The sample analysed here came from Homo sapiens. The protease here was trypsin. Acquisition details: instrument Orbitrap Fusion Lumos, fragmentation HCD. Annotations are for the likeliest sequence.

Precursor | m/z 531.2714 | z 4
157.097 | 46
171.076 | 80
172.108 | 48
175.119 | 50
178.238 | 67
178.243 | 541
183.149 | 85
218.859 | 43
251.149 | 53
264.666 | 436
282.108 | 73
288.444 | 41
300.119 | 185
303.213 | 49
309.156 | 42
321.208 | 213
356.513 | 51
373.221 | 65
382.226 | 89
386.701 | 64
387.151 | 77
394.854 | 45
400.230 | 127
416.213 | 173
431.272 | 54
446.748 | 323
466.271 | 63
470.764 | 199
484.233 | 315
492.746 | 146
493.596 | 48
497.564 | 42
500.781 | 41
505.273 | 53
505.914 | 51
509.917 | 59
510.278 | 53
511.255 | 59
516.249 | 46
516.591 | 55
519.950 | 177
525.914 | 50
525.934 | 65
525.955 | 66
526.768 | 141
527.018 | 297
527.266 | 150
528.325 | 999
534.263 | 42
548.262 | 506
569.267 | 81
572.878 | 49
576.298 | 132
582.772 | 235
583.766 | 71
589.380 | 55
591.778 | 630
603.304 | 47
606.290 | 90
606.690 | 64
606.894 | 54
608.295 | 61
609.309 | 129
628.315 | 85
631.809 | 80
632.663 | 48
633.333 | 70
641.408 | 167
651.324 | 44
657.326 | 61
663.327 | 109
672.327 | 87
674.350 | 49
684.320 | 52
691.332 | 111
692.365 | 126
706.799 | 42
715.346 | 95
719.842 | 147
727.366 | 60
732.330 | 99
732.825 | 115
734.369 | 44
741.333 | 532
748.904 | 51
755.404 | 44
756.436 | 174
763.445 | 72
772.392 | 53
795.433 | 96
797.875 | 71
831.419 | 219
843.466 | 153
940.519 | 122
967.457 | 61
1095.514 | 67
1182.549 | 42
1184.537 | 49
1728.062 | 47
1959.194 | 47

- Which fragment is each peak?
  251.149 (b2), 264.666 (y4^2), 282.108 (int. PSD-H2O), 300.119 (int. PSD), 303.213 (y2), 321.208 (y5^2), 387.151 (int. SPSD), 394.854 (b10^3), 431.272 (y3), 470.764 (y8^2), 484.233 (b8^2), 505.273 (y9-H2O^2), 526.768 (parent-H2O^4), 527.018 (parent-NH3^4), 527.266 (parent-NH3^4+i), 528.325 (y4), 534.263 (y14^3), 548.262 (b9^2), 582.772 (b10-H2O^2), 591.778 (b10^2), 641.408 (y5), 732.330 (b13-H2O^2), 732.825 (b13-NH3^2), 741.333 (b13^2), 756.436 (y6), 797.875 (b14^2), 843.466 (y7), 940.519 (y8), 967.457 (b8), 1095.514 (b9), 1182.549 (b10)

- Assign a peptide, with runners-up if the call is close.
  HLRDQSTEQSPSDLPQRK
Estimated confidence: 98%